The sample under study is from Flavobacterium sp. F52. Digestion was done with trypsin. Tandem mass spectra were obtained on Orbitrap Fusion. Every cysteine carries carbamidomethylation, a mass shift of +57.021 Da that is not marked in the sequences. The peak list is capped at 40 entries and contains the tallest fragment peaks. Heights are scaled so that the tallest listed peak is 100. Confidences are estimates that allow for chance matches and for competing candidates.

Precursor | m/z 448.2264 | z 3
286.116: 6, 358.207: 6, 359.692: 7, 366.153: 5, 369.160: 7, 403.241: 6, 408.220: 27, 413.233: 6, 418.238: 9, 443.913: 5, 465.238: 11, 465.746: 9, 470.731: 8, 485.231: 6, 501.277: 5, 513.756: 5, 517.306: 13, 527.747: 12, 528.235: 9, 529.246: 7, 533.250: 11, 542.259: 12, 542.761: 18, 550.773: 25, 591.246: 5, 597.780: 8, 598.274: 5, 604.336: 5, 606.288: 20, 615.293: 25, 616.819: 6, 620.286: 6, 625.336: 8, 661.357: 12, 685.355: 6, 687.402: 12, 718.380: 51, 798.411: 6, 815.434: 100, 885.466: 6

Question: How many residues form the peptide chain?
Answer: Residues: 13.

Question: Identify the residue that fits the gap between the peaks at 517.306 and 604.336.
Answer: The residue matching the gap of 87.030 is serine (S), residue mass 87.032.

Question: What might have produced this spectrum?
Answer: LEGNNPGGSVKDR [0.99]

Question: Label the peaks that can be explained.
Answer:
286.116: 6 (unassigned), 358.207: 6 (unassigned), 359.692: 7 (y7++), 366.153: 5 (unassigned), 369.160: 7 (unassigned), 403.241: 6 (unassigned), 408.220: 27 (y8++), 413.233: 6 (unassigned), 418.238: 9 (y3+), 443.913: 5 (unassigned), 465.238: 11 (y9++), 465.746: 9 (unassigned), 470.731: 8 (unassigned), 485.231: 6 (unassigned), 501.277: 5 (unassigned), 513.756: 5 (unassigned), 517.306: 13 (y4+), 527.747: 12 (unassigned), 528.235: 9 (b5+), 529.246: 7 (unassigned), 533.250: 11 (unassigned), 542.259: 12 (y11-NH3++), 542.761: 18 (unassigned), 550.773: 25 (y11++), 591.246: 5 (unassigned), 597.780: 8 (unassigned), 598.274: 5 (unassigned), 604.336: 5 (y5+), 606.288: 20 (y12-H2O++), 615.293: 25 (y12++), 616.819: 6 (unassigned), 620.286: 6 (unassigned), 625.336: 8 (unassigned), 661.357: 12 (y6+), 685.355: 6 (unassigned), 687.402: 12 (unassigned), 718.380: 51 (y7+), 798.411: 6 (y8-NH3+), 815.434: 100 (y8+), 885.466: 6 (unassigned)

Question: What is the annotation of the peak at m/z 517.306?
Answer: m/z 517.306, ion y4+, the last 4 residues (VKDR), charge 1+.

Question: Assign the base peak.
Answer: The peak at m/z 815.434 is y8+: the last 8 residues (PGGSVKDR), charge 1+.

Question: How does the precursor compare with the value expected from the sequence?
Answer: The error is -4.7 ppm relative to the theoretical m/z of 448.2285.